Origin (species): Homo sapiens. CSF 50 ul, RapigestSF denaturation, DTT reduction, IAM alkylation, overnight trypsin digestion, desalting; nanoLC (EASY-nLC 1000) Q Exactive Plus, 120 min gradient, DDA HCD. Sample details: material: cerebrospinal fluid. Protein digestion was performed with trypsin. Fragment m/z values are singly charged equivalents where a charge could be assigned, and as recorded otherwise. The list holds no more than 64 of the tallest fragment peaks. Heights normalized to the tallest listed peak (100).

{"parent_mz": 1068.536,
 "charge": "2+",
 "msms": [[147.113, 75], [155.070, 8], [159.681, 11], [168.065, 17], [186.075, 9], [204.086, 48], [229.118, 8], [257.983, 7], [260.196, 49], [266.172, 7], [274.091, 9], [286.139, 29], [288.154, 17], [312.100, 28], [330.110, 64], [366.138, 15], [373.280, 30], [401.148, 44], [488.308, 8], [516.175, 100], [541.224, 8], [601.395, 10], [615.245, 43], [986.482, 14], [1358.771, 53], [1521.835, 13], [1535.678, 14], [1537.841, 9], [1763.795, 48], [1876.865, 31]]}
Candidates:
- C[Pyro-carbamidomethyl]SVADVYPFDRLEIDLLK (medium, 70%)
Precursor neutral mass: 2135.057 Da
Fragment assignments:
m/z 147.113: y1
m/z 229.118: internal ID
m/z 260.196: y2
m/z 286.139: internal VAD
m/z 312.100: b3-H2O
m/z 330.110: b3
m/z 373.280: y3
m/z 401.148: b4
m/z 488.308: y4
m/z 516.175: b5
m/z 601.395: y5
m/z 615.245: b6
m/z 986.482: b17-H2O^2
m/z 1358.771: y11
m/z 1521.835: y12
m/z 1535.678: b13
m/z 1763.795: b15
m/z 1876.865: b16